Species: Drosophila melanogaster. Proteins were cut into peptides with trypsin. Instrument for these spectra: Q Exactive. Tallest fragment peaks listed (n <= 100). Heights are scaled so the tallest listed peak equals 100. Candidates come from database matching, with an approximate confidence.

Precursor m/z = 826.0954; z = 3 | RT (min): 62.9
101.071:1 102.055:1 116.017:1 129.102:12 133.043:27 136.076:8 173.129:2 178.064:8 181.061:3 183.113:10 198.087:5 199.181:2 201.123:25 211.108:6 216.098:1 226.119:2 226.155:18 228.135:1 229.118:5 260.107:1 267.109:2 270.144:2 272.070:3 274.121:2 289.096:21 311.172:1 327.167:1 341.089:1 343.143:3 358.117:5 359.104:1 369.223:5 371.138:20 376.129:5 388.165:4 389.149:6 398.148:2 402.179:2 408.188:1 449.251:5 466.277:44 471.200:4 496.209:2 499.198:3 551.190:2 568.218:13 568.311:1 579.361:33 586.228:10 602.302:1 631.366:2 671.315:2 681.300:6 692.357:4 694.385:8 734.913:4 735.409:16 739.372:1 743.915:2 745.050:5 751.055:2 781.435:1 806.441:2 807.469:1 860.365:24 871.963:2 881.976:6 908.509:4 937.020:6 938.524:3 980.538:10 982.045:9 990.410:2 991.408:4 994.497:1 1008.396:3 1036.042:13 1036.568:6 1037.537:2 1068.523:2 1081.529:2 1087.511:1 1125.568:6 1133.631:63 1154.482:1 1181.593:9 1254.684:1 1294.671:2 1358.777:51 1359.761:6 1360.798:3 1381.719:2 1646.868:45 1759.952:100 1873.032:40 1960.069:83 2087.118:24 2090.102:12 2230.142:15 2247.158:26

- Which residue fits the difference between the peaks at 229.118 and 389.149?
  With a residue mass of 160.031, cysteine (C) with carbamidomethylation matches the gap of 160.031.

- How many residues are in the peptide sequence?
  Number of residues: 21.

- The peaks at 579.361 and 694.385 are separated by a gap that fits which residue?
  Gap of 115.024 observed, consistent with residue mass 115.027 for aspartate (D).

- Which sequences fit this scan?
  EVC(cam)QSILC(cam)QPKPQTIDIPPPR
Reliability: secure, 99%
Runners-up: none in contention

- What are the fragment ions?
  101.071	imm. Q
102.055	a1
133.043	imm. C(cam)
198.087	int(QS-H2O)
201.123	a2
211.108	b2-H2O
216.098	int(QS)
226.119	int(QP)
226.155	int(PK)
229.118	b2
260.107	int(VC(cam))
274.121	int(LC(cam))
289.096	int(C(cam)Q)
327.167	int(PQT)
358.117	int(C(cam)QS-H2O)
369.223	y3
371.138	b3-H2O
376.129	int(C(cam)QS)
388.165	int(VC(cam)Q)
389.149	b3
402.179	int(LC(cam)Q)
449.251	y4-NH3
466.277	y4
499.198	b4-H2O
579.361	y5
586.228	b5-H2O
631.366	y11²⁺
694.385	y6
734.913	y13-H2O²⁺
735.409	y13-NH3²⁺
743.915	y13²⁺
807.469	y7
871.963	y15-NH3²⁺
908.509	y8
937.020	y16²⁺
980.538	y17²⁺
1036.042	y18-NH3²⁺
1036.568	y9
1133.631	y10
1358.777	y12
1646.868	y14
1759.952	y15
1873.032	y16
1960.069	y17
2230.142	y19-H2O

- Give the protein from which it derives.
  Sperm protein (Mst98Ca, Q24403), residues 134 to 154; it is shared, with other genes numbering 1.

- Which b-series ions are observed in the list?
  b2 and b3.